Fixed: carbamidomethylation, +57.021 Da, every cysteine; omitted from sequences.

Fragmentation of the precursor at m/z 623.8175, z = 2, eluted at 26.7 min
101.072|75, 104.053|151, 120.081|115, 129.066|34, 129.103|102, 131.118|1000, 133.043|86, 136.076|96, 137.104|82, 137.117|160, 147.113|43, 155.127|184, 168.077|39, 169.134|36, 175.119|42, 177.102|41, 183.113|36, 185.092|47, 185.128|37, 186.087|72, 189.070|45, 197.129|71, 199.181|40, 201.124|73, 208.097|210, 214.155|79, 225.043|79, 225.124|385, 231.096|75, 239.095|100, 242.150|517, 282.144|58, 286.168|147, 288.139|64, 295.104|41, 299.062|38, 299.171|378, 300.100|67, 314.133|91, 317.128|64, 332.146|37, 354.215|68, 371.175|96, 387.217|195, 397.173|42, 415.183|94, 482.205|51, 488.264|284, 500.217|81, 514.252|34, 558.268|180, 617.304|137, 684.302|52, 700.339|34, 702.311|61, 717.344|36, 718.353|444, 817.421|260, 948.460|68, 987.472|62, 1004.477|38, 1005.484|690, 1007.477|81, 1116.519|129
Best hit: LQGMVTETTMK(+8.01) (prob. 0.99)
Modifications: a heavy SILAC label on K11 | Molecular formula: C45[13C]6H91N11[15N]2O18S2 | Calculated monoisotopic mass: 1245.6188 Da | Error: +1.3 ppm | Protein match: Kinesin-like protein KIF23 (KIF23, Q02241) | Position in protein: 614-624 | Organism: Homo sapiens | Neutral mass: 1245.620 Da
Fragment annotation:
155.127	y1
286.168	y2
387.217	y3
488.264	y4
617.304	y5
718.353	y6
817.421	y7
948.460	y8
1005.484	y9
242.150	b2
299.171	b3
137.117	y1-H2O
700.339	y6-H2O
987.472	y9-H2O
1116.519	y10-NH3
558.268	y10-H2O^2+
225.124	b2-NH3
282.144	b3-NH3
214.155	a2
183.113	int VT-H2O
186.087	int QG
189.070	int GM
201.124	int VT
231.096	int TE
288.139	int GMV
314.133	int TET-H2O
317.128	int QGM
332.146	int TET
101.072	immonium Q
104.053	immonium M

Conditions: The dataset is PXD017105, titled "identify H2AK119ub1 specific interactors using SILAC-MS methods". The origin of the sample is Homo sapiens. The study seeks nuclear proteins that bind specifically to nucleosomes carrying H2A lysine 119 monoubiquitination. Immobilised unmodified H2A or H2AK119ub1 mononucleosomes were incubated with SILAC light or heavy 293T nuclear extracts, and the pull-downs were combined and analysed in forward and label-swapped reverse experiments, each in duplicate. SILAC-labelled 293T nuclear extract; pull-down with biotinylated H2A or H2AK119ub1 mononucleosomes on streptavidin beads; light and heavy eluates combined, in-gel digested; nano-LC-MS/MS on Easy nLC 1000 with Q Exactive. Sample conditions: strain: HEK293T; material: nuclear extract pull-down; extract: mononucleosome pull-down, in-gel digest; bait: H2AK119ub1 mononucleosome and unmodified H2A mononucleosome mixed. The peptides result from digestion with trypsin. The instrument was Q Exactive, and the fragmentation method was HCD.